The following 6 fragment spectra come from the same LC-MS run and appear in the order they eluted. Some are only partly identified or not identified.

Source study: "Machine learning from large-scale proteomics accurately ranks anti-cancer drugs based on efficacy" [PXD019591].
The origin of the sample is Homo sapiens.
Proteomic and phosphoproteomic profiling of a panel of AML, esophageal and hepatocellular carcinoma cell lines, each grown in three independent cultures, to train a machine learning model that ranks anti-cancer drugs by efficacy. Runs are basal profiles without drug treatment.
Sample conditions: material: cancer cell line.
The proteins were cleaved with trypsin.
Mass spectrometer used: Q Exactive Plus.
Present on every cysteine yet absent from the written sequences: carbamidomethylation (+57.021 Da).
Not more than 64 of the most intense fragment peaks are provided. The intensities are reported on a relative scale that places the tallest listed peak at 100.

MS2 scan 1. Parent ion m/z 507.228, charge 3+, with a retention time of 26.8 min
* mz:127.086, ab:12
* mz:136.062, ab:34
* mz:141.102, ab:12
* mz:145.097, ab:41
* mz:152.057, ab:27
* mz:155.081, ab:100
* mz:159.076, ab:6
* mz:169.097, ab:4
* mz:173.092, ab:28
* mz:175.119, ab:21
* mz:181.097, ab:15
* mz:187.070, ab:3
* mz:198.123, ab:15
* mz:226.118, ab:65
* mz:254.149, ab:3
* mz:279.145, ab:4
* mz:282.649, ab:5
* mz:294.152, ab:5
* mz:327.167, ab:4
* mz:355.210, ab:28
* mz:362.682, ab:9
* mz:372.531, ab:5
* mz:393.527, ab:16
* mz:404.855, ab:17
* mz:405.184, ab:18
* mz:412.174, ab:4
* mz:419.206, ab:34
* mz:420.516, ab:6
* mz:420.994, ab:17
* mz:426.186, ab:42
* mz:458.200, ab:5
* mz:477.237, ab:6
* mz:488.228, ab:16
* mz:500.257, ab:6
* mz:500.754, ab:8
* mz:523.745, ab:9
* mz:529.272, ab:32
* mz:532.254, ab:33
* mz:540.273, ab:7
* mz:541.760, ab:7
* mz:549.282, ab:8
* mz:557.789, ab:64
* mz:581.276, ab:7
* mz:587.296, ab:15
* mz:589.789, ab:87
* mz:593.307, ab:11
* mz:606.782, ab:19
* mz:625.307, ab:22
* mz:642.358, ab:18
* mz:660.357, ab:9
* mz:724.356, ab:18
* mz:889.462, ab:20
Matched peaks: -
Match: unassigned

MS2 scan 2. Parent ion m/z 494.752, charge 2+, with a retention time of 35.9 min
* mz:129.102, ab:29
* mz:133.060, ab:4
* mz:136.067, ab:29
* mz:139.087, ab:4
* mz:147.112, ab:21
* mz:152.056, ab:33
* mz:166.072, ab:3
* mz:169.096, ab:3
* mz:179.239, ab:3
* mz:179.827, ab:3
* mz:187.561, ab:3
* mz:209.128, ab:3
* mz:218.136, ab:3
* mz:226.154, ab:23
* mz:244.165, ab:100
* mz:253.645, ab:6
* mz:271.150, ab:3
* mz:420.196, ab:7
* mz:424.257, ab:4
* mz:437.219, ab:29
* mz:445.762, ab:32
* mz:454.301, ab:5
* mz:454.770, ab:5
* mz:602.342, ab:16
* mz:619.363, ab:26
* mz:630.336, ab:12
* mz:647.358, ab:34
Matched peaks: -
Match: none found

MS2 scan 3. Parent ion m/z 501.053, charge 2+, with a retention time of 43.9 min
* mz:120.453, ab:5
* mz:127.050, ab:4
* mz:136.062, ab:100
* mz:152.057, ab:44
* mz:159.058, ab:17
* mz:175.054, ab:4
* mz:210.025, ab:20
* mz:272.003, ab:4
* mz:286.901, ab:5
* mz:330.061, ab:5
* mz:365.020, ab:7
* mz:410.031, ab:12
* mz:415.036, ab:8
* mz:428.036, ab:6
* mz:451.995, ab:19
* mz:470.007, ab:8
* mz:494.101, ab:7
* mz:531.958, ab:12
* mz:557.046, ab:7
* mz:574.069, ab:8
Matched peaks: -
Match: not identified

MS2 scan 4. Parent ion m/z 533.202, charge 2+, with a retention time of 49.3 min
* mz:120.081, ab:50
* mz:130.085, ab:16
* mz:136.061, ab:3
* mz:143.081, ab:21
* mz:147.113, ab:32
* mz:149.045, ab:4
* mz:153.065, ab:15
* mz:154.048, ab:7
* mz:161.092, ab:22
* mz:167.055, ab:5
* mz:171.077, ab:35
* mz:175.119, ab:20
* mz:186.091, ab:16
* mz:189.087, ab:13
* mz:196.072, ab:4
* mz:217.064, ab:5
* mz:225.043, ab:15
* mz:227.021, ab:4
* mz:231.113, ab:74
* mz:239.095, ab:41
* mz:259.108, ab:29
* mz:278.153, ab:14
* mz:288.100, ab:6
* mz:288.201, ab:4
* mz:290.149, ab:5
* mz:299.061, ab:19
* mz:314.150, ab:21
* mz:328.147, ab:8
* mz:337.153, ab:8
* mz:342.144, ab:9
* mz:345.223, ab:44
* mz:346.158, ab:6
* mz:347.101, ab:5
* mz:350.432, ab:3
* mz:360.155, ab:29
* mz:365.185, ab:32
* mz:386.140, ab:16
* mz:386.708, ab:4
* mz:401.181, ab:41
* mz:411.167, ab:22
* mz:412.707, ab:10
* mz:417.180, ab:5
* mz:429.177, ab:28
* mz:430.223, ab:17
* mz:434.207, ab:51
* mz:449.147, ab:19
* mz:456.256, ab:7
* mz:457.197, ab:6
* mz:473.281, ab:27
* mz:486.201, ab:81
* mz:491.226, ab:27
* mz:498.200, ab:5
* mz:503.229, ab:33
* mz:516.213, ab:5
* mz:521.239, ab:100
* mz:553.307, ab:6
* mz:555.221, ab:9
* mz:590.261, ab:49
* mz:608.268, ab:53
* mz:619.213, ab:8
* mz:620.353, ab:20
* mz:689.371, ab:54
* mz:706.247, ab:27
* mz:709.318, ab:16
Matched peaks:
- y1, 147.113
- y2, 278.153
- y3, 365.185
- y5, 619.213
- y6, 706.247
- b2, 259.108
- b3, 360.155
- y1-NH3, 130.085
- y4-H3PO4, 434.207
- y5-H3PO4, 521.239
- y6-H3PO4, 608.268
- y7-H3PO4, 709.318
- b3-H2O, 342.144
- b4-H2O, 429.177
- b5-H2O, 516.213
- a2, 231.113
- int. TS-CO, 161.092
- int. TS-H2O, 171.077
- int. TS, 189.087
- immonium F, 120.081
Match: [Gln->pyro-Glu]-QFTSSS[Phospho]SMK
Match probability: 80%
Competing matches: [Gln->pyro-Glu]-QFTSS[Phospho]SSMK, 15%

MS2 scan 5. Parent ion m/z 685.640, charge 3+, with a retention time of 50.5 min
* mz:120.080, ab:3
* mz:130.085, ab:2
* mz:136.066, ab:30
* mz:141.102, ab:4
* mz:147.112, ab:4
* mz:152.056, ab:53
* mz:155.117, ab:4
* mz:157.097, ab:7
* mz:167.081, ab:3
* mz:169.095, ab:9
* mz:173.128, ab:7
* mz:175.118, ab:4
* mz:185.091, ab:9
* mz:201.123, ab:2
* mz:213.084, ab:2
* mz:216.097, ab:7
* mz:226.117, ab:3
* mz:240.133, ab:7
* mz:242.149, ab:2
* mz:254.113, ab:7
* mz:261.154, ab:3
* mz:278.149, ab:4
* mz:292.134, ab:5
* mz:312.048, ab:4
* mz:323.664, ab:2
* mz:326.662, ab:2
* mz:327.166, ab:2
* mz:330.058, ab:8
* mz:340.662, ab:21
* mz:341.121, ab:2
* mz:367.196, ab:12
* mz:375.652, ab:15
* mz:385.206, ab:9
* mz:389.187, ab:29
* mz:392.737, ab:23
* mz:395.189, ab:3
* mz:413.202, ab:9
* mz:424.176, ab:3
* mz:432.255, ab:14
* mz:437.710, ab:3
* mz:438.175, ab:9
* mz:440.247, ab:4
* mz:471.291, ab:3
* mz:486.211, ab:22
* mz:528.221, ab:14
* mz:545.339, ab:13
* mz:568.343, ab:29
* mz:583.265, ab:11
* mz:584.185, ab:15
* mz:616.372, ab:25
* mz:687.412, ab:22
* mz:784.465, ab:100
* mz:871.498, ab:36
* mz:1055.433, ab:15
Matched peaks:
- y1, 147.112
- y2, 261.154
- y4, 471.291
- y5, 568.343
- b2, 213.084
- b4, 413.202
- y1-NH3, 130.085
- b4-H2O, 395.189
- a2, 185.091
- a4, 385.206
Match: [Gln->pyro-Glu]-QTSIQSPSSYGNSS[Phospho]PPLNK
Match probability: 45%
Competing matches: [Gln->pyro-Glu]-QTSIQSPSSYGNS[Phospho]SPPLNK, 10%; [Gln->pyro-Glu]-QTSIQS[Phospho]PSSYGNSSPPLNK, 10%; [Gln->pyro-Glu]-QTSIQSPSSY[Phospho]GNSSPPLNK, 10%; none of these, 25%

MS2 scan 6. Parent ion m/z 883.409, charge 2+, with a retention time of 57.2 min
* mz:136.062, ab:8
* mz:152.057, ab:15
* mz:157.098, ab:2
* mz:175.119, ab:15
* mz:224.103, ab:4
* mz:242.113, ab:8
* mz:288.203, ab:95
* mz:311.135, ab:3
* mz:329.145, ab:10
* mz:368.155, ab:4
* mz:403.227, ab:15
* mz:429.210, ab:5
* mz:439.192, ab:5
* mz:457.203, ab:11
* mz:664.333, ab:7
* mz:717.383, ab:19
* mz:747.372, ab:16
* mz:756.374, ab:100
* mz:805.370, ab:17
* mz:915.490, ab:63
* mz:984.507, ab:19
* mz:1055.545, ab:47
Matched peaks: -
Match: no reliable match